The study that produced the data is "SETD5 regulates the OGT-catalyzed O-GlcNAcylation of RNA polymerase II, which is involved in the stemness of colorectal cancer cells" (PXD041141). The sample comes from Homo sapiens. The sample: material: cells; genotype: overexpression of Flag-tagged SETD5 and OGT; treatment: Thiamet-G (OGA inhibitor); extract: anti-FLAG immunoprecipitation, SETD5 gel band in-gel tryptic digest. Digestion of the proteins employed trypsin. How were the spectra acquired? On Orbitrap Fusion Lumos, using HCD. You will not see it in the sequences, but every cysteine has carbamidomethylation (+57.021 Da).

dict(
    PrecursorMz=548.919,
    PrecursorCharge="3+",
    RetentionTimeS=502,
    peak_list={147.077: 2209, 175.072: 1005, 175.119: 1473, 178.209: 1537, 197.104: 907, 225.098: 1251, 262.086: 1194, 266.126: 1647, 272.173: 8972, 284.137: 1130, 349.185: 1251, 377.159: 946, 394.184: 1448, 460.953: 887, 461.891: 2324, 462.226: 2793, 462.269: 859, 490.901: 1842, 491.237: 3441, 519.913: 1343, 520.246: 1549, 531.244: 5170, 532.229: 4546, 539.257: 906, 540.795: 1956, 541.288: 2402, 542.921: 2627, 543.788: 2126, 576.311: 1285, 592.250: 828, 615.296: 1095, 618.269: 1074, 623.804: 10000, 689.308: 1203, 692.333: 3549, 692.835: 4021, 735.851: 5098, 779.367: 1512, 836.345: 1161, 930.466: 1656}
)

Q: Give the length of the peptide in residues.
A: The peptide is 14 residues long.

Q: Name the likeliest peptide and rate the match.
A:
#1 SSSHCRPQENISSR | 99%

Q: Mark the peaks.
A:
623.80,y10++
735.85,y12++
692.84,y11++ iso1
692.33,y11++
462.23,y11+++ iso1
542.92,parent-H2O+++
461.89,y11+++
147.08,a2
543.79,y9++
490.90,y12+++
930.47,y8
520.25,y13+++ iso1
779.37,y13++
175.12,y1
519.91,y13+++
576.31,y5
349.19,y3
615.30,y10-NH3++
175.07,b2
462.27,y4
592.25,b10++